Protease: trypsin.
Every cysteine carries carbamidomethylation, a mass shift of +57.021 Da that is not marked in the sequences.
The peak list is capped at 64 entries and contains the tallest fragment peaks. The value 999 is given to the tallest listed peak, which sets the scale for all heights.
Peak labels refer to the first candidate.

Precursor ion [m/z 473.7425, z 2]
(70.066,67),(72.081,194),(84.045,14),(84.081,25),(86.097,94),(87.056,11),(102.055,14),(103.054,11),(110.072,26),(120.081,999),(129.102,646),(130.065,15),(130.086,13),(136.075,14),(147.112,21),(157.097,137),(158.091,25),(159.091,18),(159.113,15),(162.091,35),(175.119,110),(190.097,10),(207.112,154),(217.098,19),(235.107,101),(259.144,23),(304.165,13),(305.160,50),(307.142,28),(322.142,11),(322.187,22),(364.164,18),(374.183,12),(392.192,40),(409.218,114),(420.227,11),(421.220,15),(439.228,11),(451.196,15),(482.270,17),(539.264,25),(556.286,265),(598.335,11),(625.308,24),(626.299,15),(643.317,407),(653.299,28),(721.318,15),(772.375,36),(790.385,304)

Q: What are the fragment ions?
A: 175.119: y(1) | 322.187: y(2) | 409.218: y(3) | 556.286: y(4) | 643.317: y(5) | 790.385: y(6) | 157.097: b(2) | 304.165: b(3) | 158.091: y(1)-NH3 | 305.160: y(2)-NH3 | 392.192: y(3)-NH3 | 539.264: y(4)-NH3 | 129.102: a(2) | 207.112: internal FS-CO | 217.098: internal FS-H2O | 235.107: internal FS | 72.081: imm. V | 120.081: imm. F

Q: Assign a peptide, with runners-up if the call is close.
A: GVFSFSFR
Posterior probability: 0.99
Other candidates: none in contention

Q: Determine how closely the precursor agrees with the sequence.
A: The deviation from the calculated m/z of 473.7427 is -0.4 ppm.

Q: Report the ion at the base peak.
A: At m/z 120.081 the ion is imm. F, which denotes the immonium ion of phenylalanine.